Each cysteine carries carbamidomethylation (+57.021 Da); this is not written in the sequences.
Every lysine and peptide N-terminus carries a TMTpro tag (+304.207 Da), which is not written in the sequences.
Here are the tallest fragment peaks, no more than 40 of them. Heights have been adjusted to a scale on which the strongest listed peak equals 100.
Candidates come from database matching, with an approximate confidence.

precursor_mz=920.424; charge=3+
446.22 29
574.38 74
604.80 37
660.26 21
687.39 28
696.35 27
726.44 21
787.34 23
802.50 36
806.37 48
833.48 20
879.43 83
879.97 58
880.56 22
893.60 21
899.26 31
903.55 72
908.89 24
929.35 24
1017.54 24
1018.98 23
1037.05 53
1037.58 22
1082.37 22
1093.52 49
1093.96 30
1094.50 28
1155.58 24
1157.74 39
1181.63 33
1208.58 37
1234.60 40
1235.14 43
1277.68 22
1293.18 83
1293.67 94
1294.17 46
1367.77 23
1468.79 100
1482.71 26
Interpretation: DN(deam)GDVCQDCIQM(ox)VTDIQTAVR (likely)
Measured neutral mass: 2758.250 Da
Identified fragments: y4 = 446.22, y5 = 574.38, y6 = 687.39, y12++ = 696.35, y7 = 802.50, b5 = 806.37, y14++ = 833.48, b12++ = 879.43, y8 = 903.55, b13++ = 929.35, b15++ = 1037.05, b16++ = 1093.52, b17++ = 1157.74, b19-H2O++ = 1234.60, y11 = 1277.68, b20++ = 1293.18, b10 = 1482.71

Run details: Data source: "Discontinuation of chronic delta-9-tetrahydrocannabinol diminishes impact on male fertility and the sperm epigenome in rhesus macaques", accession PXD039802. Derived from Macaca mulatta. The proteins underwent trypsin digestion. Note that the instrument was Orbitrap Fusion. Expect fragment mass errors of up to 0.5 m/z.